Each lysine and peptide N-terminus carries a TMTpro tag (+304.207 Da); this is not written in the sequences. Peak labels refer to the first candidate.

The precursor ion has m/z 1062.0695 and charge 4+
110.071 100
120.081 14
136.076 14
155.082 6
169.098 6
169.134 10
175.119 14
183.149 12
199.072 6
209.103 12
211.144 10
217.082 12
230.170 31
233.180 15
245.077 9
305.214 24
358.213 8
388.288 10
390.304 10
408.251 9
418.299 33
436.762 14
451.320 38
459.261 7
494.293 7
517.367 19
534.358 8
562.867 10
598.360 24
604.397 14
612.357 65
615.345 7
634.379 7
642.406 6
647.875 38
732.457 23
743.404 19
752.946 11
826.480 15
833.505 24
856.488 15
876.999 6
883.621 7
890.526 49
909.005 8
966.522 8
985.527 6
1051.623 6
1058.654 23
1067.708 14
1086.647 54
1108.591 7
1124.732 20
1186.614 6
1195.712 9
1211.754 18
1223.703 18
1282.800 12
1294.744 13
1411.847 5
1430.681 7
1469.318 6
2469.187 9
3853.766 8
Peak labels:
- 451.320: y1
- 883.621: y2
- 1067.708: y4
- 534.358: y4++
- 1124.732: y5
- 562.867: y5++
- 1211.754: y6
- 1282.800: y7
- 1411.847: y8
- 909.005: y12++
- 966.522: y13++
- 418.299: b1
- 517.367: b2
- 604.397: b3
- 732.457: b4
- 833.505: b5
- 890.526: b6
- 1086.647: b8
- 1223.703: b9
- 612.357: b9++
- 1294.744: b10
- 647.875: b10++
- 752.946: b12++
- 826.480: b13++
- 876.999: b14++
- 985.527: b16-NH3++
- 390.304: a1
- 1058.654: a8
- 1195.712: a9
- 155.082: int. GP
- 169.098: int. AP
- 183.149: int. PI-CO
- 209.103: int. HA
- 211.144: int. PI
- 358.213: int. PIF
- 459.261: int. PIFT
- 110.071: Imm-H
- 120.081: Imm-F
- 305.214: cleaved tag
Proposed sequence: LVSQTGPVHAPIFTM[Oxidation]SVEVDGNSFEASGPSKK (prob. 99%)
Molecular formula: C170[13C]21H305N41[15N]6O58S
Calculated monoisotopic mass: 4244.2609 Da
Cleavages seen: 21 of 31
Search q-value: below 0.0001
Protein match: Interleukin enhancer-binding factor 3 (ILF3, Q12906)
Residues: 420-451
Taxon: Homo sapiens
Stretches of unproven order: P7-V8, P11-I12, M15-V19, G21-F24, P29-S30

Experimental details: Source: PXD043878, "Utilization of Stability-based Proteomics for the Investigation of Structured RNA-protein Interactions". Source species: Homo sapiens. Conditions of this sample: strain: LNCaP; material: nuclear lysate. The protease used was trypsin. Fragment spectra were generated by HCD and measured on Orbitrap Exploris 480.